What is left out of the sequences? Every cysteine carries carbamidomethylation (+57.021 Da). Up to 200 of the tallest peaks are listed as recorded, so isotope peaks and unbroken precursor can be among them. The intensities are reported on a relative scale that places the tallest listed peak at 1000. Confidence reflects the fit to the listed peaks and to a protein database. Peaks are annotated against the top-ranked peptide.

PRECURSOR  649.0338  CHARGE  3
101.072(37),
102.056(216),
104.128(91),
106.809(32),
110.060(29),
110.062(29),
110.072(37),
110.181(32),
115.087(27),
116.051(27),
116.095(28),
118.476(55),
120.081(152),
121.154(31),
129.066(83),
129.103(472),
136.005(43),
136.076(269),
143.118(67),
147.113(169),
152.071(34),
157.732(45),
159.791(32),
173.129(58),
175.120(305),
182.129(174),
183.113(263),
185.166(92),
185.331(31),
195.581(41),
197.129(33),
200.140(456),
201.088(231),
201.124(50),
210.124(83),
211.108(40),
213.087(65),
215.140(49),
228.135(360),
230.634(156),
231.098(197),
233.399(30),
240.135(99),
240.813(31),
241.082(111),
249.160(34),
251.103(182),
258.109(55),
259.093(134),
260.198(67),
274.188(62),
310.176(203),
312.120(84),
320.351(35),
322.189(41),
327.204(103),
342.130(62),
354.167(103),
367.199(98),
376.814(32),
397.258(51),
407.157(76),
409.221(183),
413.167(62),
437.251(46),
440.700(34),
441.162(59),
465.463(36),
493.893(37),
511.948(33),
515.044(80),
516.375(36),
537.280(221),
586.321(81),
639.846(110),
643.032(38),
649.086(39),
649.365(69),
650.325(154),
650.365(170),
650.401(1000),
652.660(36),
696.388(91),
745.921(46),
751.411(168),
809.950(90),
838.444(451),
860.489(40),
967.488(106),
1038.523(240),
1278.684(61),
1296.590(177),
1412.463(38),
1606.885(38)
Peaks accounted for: 101.072 (a1), 102.056 (E immonium), 110.072 (H immonium), 129.103 (y1-H2O), 147.113 (y1), 200.140 (a2), 210.124 (b2-H2O), 211.108 (b2-NH3), 228.135 (b2), 260.198 (y2), 310.176 (b3-NH3), 327.204 (b3), 367.199 (b4-NH3), 397.258 (y3), 437.251 (b5-H2O), 639.846 (y11++), 643.032 (parent-H2O+++), 696.388 (y12++), 745.921 (y13++), 809.950 (y15++), 1278.684 (y11)
Peptide call: QVVGAVIDEGLTTKHHLK, 90%
Molecular formula: C86H145N25O26; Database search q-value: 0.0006; Neutral mass: 1944.080 Da

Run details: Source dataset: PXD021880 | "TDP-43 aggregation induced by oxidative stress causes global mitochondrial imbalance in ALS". The sample under study is from Mus musculus. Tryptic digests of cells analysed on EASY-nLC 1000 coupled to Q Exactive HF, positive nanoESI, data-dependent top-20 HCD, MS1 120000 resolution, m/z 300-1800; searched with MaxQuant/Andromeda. The proteins underwent trypsin digestion. Data acquired on Q Exactive HF. These are deconvoluted peaks, so an ion of higher charge, the precursor included, can appear at its 1+ m/z.